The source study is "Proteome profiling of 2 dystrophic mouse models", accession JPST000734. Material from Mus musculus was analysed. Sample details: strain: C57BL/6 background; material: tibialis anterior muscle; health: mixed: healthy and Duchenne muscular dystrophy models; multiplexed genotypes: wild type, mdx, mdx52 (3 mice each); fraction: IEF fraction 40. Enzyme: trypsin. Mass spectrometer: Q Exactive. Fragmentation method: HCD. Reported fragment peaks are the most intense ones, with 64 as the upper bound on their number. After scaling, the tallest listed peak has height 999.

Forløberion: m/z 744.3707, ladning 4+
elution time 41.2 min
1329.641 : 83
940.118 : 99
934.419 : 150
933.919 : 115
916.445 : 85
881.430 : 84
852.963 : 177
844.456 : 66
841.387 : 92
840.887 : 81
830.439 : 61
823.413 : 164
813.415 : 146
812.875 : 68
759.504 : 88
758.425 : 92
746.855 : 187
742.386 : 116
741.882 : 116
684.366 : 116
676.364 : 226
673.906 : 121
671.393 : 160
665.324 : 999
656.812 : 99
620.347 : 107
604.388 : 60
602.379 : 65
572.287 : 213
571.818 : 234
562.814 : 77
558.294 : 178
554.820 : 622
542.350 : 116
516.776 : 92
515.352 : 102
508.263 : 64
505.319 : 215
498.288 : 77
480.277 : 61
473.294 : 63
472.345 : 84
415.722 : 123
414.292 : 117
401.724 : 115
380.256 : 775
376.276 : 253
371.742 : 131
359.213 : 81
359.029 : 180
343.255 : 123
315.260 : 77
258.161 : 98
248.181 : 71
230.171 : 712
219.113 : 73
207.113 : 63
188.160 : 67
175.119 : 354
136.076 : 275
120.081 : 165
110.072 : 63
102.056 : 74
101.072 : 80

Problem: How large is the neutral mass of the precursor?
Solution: The calculation (m/z − 1.00728) × 4 returns 2973.454 Da.

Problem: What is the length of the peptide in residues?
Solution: 21 residues in total.

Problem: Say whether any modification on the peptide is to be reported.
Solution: Yes, this peptide has a TMT 6/10/11-plex tag on the N-terminus and a TMT 6/10/11-plex tag on K20.

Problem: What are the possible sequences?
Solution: (tmt)-ERWEQGQADYMGADSFDNIK(tmt)R
P(correct): 99%

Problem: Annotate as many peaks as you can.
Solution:
101.07 Imm-Q
102.06 Imm-E
120.08 Imm-F
136.08 Imm-Y
175.12 y1
230.17 intact tag
258.16 b2(2+)
359.21 b1
371.74 y4-17(2+)
380.26 y4(2+)
415.72 b4(2+)
498.29 b2-17
508.26 b6(2+)
515.35 y2-17
554.82 y7(2+)
572.29 b7(2+)
656.81 b9-17(2+)
665.32 b9(2+)
676.36 y10(2+)
684.37 b3-17
741.88 y11(2+)
742.39 y11(2+) M+1
746.86 b10(2+)
759.50 y4
813.42 b4-17
823.41 y12(2+)
830.44 b4
840.89 b12(2+)
841.39 b12(2+) M+1
916.45 y14(2+)
933.92 b14(2+)
934.42 b14(2+) M+1
1329.64 b9

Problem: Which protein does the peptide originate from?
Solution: Glycogenin-1 (Gyg1, Q9R062), residues 306 to 326.